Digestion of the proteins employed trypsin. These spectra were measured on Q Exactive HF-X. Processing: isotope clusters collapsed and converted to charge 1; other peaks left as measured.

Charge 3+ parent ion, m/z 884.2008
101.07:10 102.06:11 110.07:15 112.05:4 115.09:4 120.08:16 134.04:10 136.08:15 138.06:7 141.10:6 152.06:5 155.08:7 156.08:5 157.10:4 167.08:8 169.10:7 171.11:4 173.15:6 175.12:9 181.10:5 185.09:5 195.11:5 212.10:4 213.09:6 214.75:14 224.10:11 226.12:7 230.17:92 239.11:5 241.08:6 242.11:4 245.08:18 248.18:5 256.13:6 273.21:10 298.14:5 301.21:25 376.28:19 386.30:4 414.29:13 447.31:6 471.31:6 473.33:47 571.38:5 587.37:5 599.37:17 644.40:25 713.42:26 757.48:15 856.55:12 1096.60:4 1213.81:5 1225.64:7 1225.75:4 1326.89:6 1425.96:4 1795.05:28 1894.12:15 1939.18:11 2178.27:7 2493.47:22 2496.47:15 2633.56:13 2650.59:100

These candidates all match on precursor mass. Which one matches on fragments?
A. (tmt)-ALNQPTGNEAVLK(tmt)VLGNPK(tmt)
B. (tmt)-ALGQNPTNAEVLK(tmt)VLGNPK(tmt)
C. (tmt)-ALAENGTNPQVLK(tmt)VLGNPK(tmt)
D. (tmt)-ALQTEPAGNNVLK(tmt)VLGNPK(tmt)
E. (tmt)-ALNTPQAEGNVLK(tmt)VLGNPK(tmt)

Chosen: B ((tmt)-ALGQNPTNAEVLK(tmt)VLGNPK(tmt)).

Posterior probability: 99%
Identified fragments:
ion	m/z
imm Q	101.07
imm E	102.06
cleaved tag	230.17
a1+	273.21
b1+	301.21
y1+	376.28
a2+	386.30
b2+	414.29
b3+	471.31
y2+	473.33
a4+	571.38
y3+	587.37
b4+	599.37
y4+	644.40
b5+	713.42
y5+	757.48
y6+	856.55
b9+	1096.60
y7+	1213.81
b10+	1225.64
y8+	1326.89
y9+	1425.96
b13+	1795.05
b14+	1894.12
b17+	2178.27
precursor+	2650.59